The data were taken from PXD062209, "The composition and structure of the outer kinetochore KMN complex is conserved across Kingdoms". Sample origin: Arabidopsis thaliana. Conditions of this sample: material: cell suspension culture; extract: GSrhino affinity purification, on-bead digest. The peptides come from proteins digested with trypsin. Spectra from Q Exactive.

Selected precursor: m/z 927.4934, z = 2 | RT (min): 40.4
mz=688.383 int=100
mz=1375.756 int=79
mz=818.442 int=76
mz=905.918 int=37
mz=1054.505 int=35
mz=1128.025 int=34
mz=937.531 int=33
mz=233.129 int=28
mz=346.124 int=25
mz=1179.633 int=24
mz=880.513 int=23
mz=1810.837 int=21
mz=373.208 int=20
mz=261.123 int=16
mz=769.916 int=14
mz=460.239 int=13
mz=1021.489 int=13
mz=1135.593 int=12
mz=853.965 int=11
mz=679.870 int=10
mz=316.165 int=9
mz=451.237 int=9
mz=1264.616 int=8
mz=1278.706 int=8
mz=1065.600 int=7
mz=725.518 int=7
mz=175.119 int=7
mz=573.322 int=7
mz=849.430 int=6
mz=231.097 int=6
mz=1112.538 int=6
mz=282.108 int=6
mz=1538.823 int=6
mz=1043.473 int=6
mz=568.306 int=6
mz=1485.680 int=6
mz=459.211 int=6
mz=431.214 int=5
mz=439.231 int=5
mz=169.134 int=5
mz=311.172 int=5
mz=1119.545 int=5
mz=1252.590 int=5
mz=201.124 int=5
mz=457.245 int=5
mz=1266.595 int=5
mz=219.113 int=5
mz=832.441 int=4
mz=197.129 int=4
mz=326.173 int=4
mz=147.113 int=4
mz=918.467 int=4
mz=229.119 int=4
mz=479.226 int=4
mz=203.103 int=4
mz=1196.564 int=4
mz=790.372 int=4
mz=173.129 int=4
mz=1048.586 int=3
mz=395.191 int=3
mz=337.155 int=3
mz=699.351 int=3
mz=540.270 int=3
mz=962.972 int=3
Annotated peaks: 147.113 [y(1)], 169.134 [PV-CO internal], 173.129 [LS-CO internal], 197.129 [PV internal], 201.124 [LS internal], 219.113 [b(2)], 233.129 [PY-CO internal], 261.123 [PY internal], 311.172 [PVN internal], 316.165 [b(3)], 373.208 [y(3)], 439.231 [PVNQ internal], 451.237 [a(4)], 457.245 [PYPV internal], 460.239 [y(4)], 479.226 [b(4)], 573.322 [y(5)], 679.870 [y(13)-NH3(2+)], 688.383 [y(13)(2+)], 699.351 [PYPVNQ internal], 769.916 [y(14)(2+)], 818.442 [y(15)(2+)], 853.965 [y(16)(2+)], 880.513 [y(8)], 937.531 [y(9)], 1054.505 [b(10)-NH3], 1065.600 [y(10)], 1179.633 [y(11)], 1278.706 [y(12)], 1375.756 [y(13)], 1538.823 [y(14)]
Proposed peptide: FAPYPVNQGPPILSPEK - high
Matched intensity: 68% | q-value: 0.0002 | Neutral mass: 1852.972 Da | Residues the ladder does not order: P10-I12, P15-E16